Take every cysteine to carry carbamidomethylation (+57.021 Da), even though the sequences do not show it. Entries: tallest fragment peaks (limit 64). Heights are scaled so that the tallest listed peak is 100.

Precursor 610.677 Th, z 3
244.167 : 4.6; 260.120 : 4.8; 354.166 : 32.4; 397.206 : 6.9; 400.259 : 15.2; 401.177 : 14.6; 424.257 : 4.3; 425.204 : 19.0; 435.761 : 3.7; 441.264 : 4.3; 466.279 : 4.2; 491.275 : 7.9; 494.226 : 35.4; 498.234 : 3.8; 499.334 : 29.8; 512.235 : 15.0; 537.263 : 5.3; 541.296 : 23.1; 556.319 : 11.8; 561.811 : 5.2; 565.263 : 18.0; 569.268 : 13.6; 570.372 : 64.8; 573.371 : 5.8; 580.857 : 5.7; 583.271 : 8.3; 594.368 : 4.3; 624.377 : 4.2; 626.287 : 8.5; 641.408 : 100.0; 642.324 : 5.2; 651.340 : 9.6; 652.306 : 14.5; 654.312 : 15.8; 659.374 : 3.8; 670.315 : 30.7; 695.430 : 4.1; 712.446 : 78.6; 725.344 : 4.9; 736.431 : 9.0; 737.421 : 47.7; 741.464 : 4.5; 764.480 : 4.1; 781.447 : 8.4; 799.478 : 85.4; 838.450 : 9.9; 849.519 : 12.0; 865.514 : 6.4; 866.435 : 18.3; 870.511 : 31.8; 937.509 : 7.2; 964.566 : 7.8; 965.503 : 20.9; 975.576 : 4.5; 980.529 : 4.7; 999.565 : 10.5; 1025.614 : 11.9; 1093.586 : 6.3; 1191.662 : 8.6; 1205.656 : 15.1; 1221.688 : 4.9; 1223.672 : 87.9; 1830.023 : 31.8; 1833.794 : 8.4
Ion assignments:
- 737.421: y7
- 670.315: b6
- 541.296: y5
- 965.503: b9
- 425.204: b8-NH3 2+
- 866.435: b8
- 401.177: b3
- 652.306: b6-H2O
- 569.268: b5
- 964.566: y9
- 937.509: a9
- 397.206: internal-VPEA
- 865.514: y8
- 1093.586: b10
- 580.857: y11 2+
- 642.324: a6
- 244.167: y2
- 424.257: y8-H2O 2+
- 498.234: b4
Ranked matches:
1) [Formyl]-RTDPATPVVKPVPEAPK (prob. 0.50)
2) RT[Formyl]DPATPVVKPVPEAPK (prob. 0.20)
3) another sequence or form (prob. 0.30)
Neutral mass: 1829.009 Da

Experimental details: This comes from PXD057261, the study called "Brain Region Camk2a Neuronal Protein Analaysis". Biological source: Mus musculus. Sample details: extract: BONCAT-labelled protein enrichment (DBCO beads). Enzyme: trypsin. The peptides were measured on timsTOF Pro.